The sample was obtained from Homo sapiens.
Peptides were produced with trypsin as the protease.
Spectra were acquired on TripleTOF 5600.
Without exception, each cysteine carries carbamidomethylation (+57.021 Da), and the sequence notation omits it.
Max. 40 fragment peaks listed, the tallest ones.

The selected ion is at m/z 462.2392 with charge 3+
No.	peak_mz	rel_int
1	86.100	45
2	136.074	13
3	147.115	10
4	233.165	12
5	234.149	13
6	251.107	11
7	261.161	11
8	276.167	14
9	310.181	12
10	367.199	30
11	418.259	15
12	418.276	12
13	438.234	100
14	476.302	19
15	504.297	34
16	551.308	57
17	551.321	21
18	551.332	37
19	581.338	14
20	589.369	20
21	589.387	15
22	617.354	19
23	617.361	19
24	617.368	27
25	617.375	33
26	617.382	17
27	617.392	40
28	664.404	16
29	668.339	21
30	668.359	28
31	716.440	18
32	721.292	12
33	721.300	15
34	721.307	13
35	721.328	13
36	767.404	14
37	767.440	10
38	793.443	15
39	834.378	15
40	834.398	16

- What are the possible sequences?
  IFDSEEILAGYK
Estimated confidence: 99%

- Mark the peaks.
  m/z 136.074: imm Y
m/z 147.115: y1
m/z 233.165: a2
m/z 261.161: b2
m/z 276.167: y5(2+)
m/z 310.181: y2
m/z 367.199: y3
m/z 438.234: y4
m/z 551.321: y5
m/z 664.404: y6
m/z 721.307: b6
m/z 793.443: y7
m/z 834.378: b7